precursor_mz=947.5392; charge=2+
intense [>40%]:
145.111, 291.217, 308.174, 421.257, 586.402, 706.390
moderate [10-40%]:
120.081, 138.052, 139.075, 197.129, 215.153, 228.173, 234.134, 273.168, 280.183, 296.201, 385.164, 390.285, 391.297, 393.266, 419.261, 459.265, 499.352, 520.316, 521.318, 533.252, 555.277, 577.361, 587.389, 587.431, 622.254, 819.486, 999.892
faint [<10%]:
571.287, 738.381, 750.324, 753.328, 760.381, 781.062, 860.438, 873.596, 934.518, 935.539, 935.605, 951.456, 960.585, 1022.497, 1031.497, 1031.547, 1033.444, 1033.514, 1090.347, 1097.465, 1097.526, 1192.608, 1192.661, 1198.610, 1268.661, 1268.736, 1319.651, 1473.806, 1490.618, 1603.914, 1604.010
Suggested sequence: (+144.10)-YLVGEIDSSTVPVVK(+144.10) 0.99
Chemical formula: C81[13C]6H144N18[15N]2O26; Mass error: -3.4 ppm; Explained intensity: 58%; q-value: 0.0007; Protein: Cytochrome b5 heme-binding domain-containing protein (COLO4_06262, A0A1R3KNK1); Location: 368-382; Order taken from the database: S8-V11, P12-V13
Explained peaks: 145.111 cleaved tag, 197.129 VP internal, 280.183 a1+, 291.217 y1+, 296.201 VPV internal, 308.174 b1+, 390.285 y2+, 393.266 a2+, 421.257 b2+, 520.316 b3+, 577.361 b4+, 586.402 y4+, 706.390 b5+, 819.486 b6+, 934.518 b7+, 960.585 y8+, 1473.806 y13+, 1603.914 b14+

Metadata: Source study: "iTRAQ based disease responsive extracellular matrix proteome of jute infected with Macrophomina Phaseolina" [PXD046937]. Sample: Corchorus olitorius. Recorded for this sample: run type: fraction series; material: seedling extracellular matrix; extract: CaCl2-extracted cell wall proteins; itraq mix: uninfected control (114), Macrophomina phaseolina infected 24 h (115), 48 h (116), 96 h (117); fraction: SCX fraction 6. Protease: trypsin. The peptides were measured on TripleTOF 6600.